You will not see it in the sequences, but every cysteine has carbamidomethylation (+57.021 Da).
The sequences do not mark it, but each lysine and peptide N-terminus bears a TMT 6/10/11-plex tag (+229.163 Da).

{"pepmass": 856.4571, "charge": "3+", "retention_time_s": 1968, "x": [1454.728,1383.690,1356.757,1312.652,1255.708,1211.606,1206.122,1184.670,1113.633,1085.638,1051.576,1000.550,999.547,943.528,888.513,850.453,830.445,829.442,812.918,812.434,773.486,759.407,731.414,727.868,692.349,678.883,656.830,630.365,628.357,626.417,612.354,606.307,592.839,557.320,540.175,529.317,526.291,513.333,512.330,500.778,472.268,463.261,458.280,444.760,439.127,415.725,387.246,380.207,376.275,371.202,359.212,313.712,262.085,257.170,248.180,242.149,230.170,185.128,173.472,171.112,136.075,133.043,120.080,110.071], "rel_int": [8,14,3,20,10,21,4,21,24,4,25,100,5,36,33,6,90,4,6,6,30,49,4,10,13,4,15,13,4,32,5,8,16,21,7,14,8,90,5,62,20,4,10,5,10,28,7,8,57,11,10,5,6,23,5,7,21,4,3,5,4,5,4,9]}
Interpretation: EVATEALGLAATCYDFLHK
Conf.: near certain
Mods: only the fixed ones | Theoretical neutral mass: 2566.3507 Da | Mass error: -0.5 ppm | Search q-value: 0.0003 | Source protein: MGS207 protein (CTHT_0003080, G0RZI5) | Residues: 182-200 | Taxon: Chaetomium thermophilum | Stretches of unproven order: none
Peak labels: y1 = 376.28; y2 = 513.33; y2²⁺ = 257.17; y3 = 626.42; y3²⁺ = 313.71; y4 = 773.49; y4²⁺ = 387.25; y5 = 888.51; y5²⁺ = 444.76; y6 = 1051.58; y6²⁺ = 526.29; y7 = 1211.61; y7²⁺ = 606.31; y8 = 1312.65; y8²⁺ = 656.83; y9 = 1383.69; y9²⁺ = 692.35; y10 = 1454.73; y10²⁺ = 727.87; y12²⁺ = 812.92; b1 = 359.21; b2 = 458.28; b3 = 529.32; b4 = 630.37; b5 = 759.41; b6 = 830.45; b7 = 943.53; b8 = 1000.55; b9 = 1113.63; b10 = 1184.67; b11 = 1255.71; b12 = 1356.76; b4-H2O = 612.35; b6-H2O = 812.43; a5 = 731.41; a9 = 1085.64; parent-H2O³⁺ = 850.45; int(VA) = 171.11; int(AL) = 185.13; int(ALG) = 242.15; int(TC) = 262.09; int(CYD) = 439.13; int(TCYD) = 540.18; immonium H = 110.07; immonium F = 120.08; immonium C(cam) = 133.04; immonium Y = 136.08; intact tag = 230.17

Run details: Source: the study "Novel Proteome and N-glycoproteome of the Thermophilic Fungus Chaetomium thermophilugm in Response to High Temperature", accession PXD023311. Derived from Thermochaetoides thermophila. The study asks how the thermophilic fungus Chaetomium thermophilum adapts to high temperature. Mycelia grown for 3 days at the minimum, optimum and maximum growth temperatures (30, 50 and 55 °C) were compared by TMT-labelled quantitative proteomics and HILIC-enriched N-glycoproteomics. Recorded for this sample: strain: CGMCC 3.17990; material: mycelium; medium: CCM medium; time: 3 days growth; temperature: 30, 50 and 55 °C mixed in one TMT set; fraction: 7. The peptides result from digestion with trypsin. Mass spectrometer Q Exactive Plus, fragmentation HCD.